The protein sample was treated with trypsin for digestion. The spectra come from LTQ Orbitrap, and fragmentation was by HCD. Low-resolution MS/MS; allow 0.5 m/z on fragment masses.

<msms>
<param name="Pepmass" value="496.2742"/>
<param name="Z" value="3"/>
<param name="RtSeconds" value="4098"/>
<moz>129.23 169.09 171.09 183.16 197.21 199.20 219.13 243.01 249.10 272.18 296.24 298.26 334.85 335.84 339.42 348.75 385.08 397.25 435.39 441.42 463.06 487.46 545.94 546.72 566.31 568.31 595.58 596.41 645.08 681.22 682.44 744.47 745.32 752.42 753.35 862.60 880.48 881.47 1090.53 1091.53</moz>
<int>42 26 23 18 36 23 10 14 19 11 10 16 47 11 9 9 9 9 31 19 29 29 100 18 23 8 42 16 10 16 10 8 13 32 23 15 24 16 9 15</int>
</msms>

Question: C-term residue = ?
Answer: Arginine, written R.

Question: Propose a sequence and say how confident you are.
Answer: TPVVPIKADYMPR
Match confidence: almost certain, 99%

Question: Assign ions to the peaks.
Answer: 171.09 = a2 | 199.20 = b2 | 272.18 = y2 | 298.26 = b3 | 397.25 = b4 | 545.94 = y9^2 | 566.31 = y4 | 595.58 = y10^2 | 645.08 = y11^2 | 681.22 = y5 | 752.42 = y6 | 880.48 = y7 | 881.47 = y7 13C | 1090.53 = y9